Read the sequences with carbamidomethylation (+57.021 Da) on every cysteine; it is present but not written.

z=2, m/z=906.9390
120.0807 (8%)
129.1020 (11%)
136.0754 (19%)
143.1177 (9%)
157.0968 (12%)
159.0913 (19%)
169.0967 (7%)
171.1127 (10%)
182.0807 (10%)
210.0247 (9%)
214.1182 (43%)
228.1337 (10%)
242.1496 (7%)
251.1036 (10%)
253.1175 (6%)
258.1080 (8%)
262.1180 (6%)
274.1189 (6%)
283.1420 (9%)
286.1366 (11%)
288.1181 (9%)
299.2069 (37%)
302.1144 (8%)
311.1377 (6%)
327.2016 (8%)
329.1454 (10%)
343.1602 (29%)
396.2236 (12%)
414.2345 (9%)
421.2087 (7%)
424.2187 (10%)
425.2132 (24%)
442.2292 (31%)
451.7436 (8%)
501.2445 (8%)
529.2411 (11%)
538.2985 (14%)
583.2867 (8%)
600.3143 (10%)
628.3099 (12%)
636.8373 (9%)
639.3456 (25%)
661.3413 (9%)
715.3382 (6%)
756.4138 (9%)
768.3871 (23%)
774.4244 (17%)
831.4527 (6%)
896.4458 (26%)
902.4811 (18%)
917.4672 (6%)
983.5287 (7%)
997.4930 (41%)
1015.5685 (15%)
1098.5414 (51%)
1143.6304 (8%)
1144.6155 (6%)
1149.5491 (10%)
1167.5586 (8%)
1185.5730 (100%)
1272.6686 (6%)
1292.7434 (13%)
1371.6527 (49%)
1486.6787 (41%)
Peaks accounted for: 182.08 y1+, 425.21 y3+, 538.30 y4+, 639.35 y5+, 768.39 y6+, 896.45 y7+, 997.49 y8+, 1098.54 y9+, 1185.57 y10+, 1371.65 y11+, 1486.68 y12+, 157.10 b2+, 214.12 b3+, 327.20 b4+, 442.23 b5+, 628.31 b6+, 715.34 b7+, 251.10 y2-H2O+, 1167.56 y10-H2O+, 424.22 b5-H2O+, 129.10 a2+, 299.21 a4+, 414.23 a5+, 600.31 a6+, 143.12 int GL-CO, 171.11 int GL, 228.13 int GGL, 258.11 int QE, 274.12 int WS, 302.11 int DW, 343.16 int GGLD, 136.08 imm. Y, 159.09 imm. W
Possible identities:
* VGGLDWSTTQETLRSY [99%]
Modified residues: none
Formula: C79H121N21O28
Backbone bonds with an ion: 13 of 15
Protein match: DAZ-associated protein 1 (DAZAP1, Q96EP5)
Taxon: Homo sapiens
Measured neutral mass: 1811.863 Da
Probably co-isolated: RFQSAAIGALQEASEAY, 2+, precursor 906.45. Ions: 253.12 y2+, 661.34 b6+, 774.42 b7+, 902.48 b9+, 1015.57 b10+, 1143.63 b11+, 1272.67 b12+

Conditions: Taxon: Homo sapiens. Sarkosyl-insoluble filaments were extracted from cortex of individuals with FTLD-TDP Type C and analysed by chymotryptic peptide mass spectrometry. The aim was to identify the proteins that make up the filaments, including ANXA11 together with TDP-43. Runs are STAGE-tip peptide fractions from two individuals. Conditions of this sample: material: prefrontal cortex, sarkosyl-insoluble filament extract; clinical group: FTLD-TDP type C; extract: sarkosyl-insoluble, chymotrypsin digest; fraction: 1. Digestion enzyme: chymotrypsin. The peptide ions were fragmented by HCD; the mass spectrometer was Q Exactive Plus.